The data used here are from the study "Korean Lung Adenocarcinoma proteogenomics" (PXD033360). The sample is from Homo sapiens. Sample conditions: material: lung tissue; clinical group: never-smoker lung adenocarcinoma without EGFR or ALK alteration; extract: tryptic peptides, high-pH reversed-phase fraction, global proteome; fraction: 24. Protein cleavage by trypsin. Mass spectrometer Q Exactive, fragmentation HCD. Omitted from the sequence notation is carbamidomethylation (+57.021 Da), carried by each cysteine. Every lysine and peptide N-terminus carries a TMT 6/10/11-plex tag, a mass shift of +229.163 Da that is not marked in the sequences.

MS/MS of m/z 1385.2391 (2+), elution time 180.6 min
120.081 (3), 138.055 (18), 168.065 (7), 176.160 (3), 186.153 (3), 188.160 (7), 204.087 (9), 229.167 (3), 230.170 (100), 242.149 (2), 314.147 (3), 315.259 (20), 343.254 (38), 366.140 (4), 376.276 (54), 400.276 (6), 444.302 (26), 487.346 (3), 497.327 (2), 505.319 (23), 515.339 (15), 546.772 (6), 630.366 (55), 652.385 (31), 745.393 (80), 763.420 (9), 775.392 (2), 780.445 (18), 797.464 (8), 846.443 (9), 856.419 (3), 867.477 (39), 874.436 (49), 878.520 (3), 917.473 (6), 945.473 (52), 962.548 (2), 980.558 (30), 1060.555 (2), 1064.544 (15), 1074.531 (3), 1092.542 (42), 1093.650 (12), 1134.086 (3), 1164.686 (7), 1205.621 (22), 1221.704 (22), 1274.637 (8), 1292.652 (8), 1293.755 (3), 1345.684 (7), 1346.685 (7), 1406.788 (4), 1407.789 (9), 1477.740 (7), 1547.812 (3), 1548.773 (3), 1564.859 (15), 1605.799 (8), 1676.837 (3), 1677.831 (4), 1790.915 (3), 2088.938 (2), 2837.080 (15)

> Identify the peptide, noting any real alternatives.
LTADDEAFLSANAGAILSQFEK (confident, 99%)

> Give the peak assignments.
376.276 y1; 505.319 y2; 652.385 y3; 780.445 y4; 867.477 y5; 980.558 y6; 1093.650 y7; 1164.686 y8; 1221.704 y9; 1406.788 y11; 1564.859 y13; 343.254 b1; 444.302 b2; 515.339 b3; 630.366 b4; 745.393 b5; 874.436 b6; 945.473 b7; 1092.542 b8; 1205.621 b9; 1292.652 b10; 1477.740 b12; 1548.773 b13; 1605.799 b14; 1676.837 b15; 763.420 y4-NH3; 962.548 y6-H2O; 497.327 b3-H2O; 856.419 b6-H2O; 1074.531 b8-H2O; 1274.637 b10-H2O; 1345.684 b11-H2O; 315.259 a1; 487.346 a3; 846.443 a6; 917.473 a7; 1064.544 a8; 242.149 internal-GAI; 314.147 internal-ANAG; 120.081 imm(F); 230.170 whole tag; 1346.685 b11-H2O iso1; 1677.831 b15 iso1

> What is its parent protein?
Protein LZIC (LZIC, Q8WZA0), residues 145 to 166.